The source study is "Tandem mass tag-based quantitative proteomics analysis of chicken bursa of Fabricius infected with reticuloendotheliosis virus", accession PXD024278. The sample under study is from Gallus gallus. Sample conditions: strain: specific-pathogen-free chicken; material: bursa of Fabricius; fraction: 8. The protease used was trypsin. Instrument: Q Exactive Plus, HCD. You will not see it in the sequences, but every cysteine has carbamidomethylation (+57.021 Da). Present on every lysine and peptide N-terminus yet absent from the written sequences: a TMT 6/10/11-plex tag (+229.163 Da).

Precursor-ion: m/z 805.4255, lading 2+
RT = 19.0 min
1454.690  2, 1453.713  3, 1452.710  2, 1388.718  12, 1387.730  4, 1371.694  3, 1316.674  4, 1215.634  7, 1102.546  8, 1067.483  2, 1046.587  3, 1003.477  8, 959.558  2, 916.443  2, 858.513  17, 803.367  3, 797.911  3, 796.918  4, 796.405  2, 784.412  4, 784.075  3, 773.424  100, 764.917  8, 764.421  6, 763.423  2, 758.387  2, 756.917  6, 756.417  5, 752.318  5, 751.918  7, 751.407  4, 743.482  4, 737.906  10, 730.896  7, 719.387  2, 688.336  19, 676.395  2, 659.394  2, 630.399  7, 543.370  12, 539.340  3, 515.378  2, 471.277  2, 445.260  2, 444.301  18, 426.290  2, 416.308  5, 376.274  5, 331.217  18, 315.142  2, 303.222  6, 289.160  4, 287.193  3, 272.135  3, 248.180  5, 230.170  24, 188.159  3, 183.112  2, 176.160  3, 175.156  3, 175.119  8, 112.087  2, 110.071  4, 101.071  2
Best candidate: TIVSLDTSQM(ox)NR
Assignment confidence: 99%
Modified residues: oxidation on M10; Theoretical neutral mass: 1608.8344 Da; Precursor mass error: +1.3 ppm; Cleavages seen: 10 of 11; From protein: Alkylglycerone-phosphate synthase (AGPS, F1P5J7); Location: 232-243; Protein's organism: Gallus gallus; Measured neutral mass: 1608.836 Da; Order not shown by the fragments: Q9-M10
Explained peaks:
* 101.071 = imm(Q)
* 112.087 = imm(R-NH3)
* 175.119 = y1
* 230.170 = tag ion
* 272.135 = y2-NH3
* 289.160 = y2
* 303.222 = a1
* 331.217 = b1
* 416.308 = a2
* 426.290 = b2-H2O
* 444.301 = b2
* 515.378 = a3
* 543.370 = b3
* 630.399 = b4
* 688.336 = y6-CH4SO
* 743.482 = b5
* 773.424 = prec-CH4SO++
* 796.405 = prec-H2O++
* 796.918 = prec-NH3++
* 803.367 = y7-CH4SO
* 858.513 = b6
* 916.443 = y8-CH4SO
* 959.558 = b7
* 1003.477 = y9-CH4SO
* 1046.587 = b8
* 1067.483 = y9
* 1102.546 = y10-CH4SO
* 1215.634 = y11-CH4SO